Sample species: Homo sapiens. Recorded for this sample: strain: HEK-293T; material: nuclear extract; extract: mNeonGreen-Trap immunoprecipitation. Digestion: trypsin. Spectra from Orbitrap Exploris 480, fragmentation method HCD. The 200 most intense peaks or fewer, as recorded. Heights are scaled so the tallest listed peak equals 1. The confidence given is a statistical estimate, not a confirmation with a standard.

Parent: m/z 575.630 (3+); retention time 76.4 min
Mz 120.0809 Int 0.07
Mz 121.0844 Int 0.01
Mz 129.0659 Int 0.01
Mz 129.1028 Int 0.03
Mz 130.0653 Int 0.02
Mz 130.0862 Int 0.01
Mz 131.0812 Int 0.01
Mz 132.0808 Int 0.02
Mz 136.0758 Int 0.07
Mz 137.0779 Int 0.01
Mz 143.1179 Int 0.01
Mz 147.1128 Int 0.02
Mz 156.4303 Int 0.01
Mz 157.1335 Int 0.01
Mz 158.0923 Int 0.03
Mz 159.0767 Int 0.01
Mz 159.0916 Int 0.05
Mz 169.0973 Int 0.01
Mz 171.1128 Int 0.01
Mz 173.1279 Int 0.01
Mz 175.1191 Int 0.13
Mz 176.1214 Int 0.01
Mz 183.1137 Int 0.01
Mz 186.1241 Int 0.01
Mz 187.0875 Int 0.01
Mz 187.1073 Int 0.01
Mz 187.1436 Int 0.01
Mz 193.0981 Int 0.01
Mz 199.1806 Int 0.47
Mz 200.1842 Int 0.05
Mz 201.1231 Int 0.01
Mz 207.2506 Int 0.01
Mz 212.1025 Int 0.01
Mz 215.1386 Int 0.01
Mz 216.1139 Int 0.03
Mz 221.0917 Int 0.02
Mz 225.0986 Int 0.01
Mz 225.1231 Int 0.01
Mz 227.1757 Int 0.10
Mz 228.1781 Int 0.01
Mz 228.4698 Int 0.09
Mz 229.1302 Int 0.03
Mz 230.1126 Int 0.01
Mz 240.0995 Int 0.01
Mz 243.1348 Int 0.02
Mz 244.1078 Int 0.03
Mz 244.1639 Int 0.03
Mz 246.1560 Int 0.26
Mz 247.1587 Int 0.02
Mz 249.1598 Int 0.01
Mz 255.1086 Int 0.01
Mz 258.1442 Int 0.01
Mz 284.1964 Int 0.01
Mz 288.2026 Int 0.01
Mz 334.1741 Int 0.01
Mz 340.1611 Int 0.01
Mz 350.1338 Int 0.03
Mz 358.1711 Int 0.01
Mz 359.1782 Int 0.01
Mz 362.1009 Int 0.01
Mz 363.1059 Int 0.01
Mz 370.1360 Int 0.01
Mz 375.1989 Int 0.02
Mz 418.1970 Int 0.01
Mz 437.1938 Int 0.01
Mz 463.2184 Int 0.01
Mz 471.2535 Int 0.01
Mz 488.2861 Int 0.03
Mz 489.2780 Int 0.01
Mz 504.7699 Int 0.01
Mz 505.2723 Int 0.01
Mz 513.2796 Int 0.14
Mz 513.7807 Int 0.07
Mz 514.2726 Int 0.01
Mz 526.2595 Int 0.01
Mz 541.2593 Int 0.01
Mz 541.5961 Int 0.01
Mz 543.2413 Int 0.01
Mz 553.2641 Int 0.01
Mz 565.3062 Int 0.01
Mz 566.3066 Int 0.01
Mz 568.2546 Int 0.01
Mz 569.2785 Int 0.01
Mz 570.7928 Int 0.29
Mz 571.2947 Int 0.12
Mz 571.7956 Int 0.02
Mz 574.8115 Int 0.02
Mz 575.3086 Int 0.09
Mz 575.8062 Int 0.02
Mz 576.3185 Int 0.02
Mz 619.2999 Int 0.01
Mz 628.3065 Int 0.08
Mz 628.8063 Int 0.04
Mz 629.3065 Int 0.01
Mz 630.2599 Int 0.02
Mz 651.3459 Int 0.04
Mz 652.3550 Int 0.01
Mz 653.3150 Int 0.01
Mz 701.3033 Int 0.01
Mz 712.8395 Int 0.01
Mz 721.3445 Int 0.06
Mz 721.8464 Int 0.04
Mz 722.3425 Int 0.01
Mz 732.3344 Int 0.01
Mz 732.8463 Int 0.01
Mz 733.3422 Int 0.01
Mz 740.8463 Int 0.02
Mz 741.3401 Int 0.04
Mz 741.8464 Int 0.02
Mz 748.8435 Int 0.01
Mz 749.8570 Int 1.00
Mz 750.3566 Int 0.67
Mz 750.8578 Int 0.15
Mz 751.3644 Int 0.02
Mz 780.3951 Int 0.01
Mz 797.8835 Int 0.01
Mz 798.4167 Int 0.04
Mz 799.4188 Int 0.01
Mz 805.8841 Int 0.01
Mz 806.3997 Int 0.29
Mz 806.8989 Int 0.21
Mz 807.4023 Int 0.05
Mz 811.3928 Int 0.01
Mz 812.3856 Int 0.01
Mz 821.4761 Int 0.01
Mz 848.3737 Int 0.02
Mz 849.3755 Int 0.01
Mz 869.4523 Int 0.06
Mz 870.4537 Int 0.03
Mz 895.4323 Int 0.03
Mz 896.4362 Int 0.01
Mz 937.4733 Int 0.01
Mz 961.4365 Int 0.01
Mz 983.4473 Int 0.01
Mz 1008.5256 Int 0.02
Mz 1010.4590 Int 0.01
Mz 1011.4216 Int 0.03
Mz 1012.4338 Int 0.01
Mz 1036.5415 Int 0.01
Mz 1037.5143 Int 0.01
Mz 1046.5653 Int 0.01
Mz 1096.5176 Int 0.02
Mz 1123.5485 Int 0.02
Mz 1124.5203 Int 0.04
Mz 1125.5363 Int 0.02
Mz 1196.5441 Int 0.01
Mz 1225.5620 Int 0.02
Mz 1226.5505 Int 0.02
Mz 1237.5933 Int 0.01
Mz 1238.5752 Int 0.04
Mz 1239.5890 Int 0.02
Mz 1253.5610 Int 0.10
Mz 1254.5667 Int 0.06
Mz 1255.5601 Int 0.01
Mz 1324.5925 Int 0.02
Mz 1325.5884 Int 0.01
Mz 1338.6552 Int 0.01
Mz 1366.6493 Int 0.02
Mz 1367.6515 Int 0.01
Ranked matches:
* LLGWDDRAFYLEAR (99%)
Mods: none; Calculated monoisotopic mass: 1723.8682 Da; Bond coverage: 13 of 13; Protein: Protein THEM6 (THEM6, Q8WUY1); Position in protein: 123-136; Measured neutral mass: 1723.868 Da; Residues the ladder does not order: none
Assignments: 120.0809 F immonium | 121.0844 F immonium 13C | 136.0758 Y immonium | 137.0779 Y immonium 13C | 143.1179 internal LG-CO | 158.0923 y1-NH3 | 159.0916 W immonium | 171.1128 internal LG | 175.1191 y1 | 176.1214 y1 13C | 199.1806 a2 | 200.1842 a2 13C | 215.1386 internal LE-CO | 216.1139 internal GW-CO | 225.1231 internal LE-H2O | 227.1757 b2 | 228.1781 b2 13C | 229.1302 y2-NH3 | 243.1348 internal LE | 244.1078 internal GW | 246.1560 y2 | 247.1587 y2 13C | 284.1964 b3 | 358.1711 y3-NH3 | 375.1989 y3 | 471.2535 y4-NH3 | 488.2861 y4 | 504.7699 y8-NH3²⁺ | 505.2723 y8-NH3²⁺ 13C | 513.2796 y8²⁺ | 513.7807 y8²⁺ 13C | 553.2641 internal FYLE | 570.7928 y9²⁺ | 571.2947 y9²⁺ 13C | 571.7956 y9²⁺ 13C2 | 619.2999 b10²⁺ | 628.3065 y10²⁺ | 628.8063 y10²⁺ 13C | 629.3065 y10²⁺ 13C2 | 651.3459 y5 | 652.3550 y5 13C | 712.8395 y11-NH3²⁺ | 721.3445 y11²⁺ | 721.8464 y11²⁺ 13C | 722.3425 y11²⁺ 13C2 | 740.8463 y12-H2O²⁺ | 741.3401 y12-NH3²⁺ | 741.8464 y12-NH3²⁺ 13C | 749.8570 y12²⁺ | 750.3566 y12²⁺ 13C | 750.8578 y12²⁺ 13C2 | 751.3644 y12²⁺ 13C3 | 797.8835 y13-NH3²⁺ | 798.4167 y6 | 799.4188 y6 13C | 806.3997 y13²⁺ | 806.8989 y13²⁺ 13C | 807.4023 y13²⁺ 13C2 | 869.4523 y7 | 870.4537 y7 13C | 1008.5256 y8-NH3 | 1123.5485 y9-NH3 | 1237.5933 b10 | 1238.5752 y10-NH3 | 1239.5890 y10-NH3 13C